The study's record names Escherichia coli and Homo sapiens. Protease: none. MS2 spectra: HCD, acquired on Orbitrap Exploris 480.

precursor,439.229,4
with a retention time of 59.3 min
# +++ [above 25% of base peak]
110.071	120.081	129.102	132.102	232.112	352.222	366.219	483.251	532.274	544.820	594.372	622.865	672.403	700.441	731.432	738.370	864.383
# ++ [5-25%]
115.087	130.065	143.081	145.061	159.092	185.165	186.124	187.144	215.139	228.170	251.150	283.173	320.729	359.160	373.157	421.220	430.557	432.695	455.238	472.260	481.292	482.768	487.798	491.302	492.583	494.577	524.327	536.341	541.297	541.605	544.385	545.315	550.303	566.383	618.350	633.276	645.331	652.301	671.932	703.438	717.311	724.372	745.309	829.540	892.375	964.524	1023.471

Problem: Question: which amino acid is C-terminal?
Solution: L/I = leucine or isoleucine.

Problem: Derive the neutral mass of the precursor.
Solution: Applying (m/z − 1.00728) × 4 yields 1752.887 Da.

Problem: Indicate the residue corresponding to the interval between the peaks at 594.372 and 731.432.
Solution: A residue mass of 137.059, that of histidine (H), matches the observed gap of 137.060.

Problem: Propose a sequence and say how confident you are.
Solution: LGRVPAHPDSRCWFL - secure

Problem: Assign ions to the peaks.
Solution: 120.081 imm F; 110.071 imm H; 594.372 b6; 132.102 y1; 731.432 b7; 366.219 b7++; 738.370 b13++; 492.583 b13+++; 745.309 internal PDSRCW; 430.557 b12+++; 703.438 a7; 541.605 b14+++; 472.260 b9++; 645.331 b12++; 159.092 imm W; 1023.471 y8

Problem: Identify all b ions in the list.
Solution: b6, b7, b9, b12, b13 and b14.

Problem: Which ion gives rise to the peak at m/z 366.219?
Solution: Identity of m/z 366.219: b7++ - the first 7 residues (LGRVPAH), charge 2+.

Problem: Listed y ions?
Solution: y1 and y8.

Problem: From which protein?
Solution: Probable cytosolic iron-sulfur protein assembly protein CIAO1 (CIAO1, O76071, Homo sapiens), residues 8 to 22.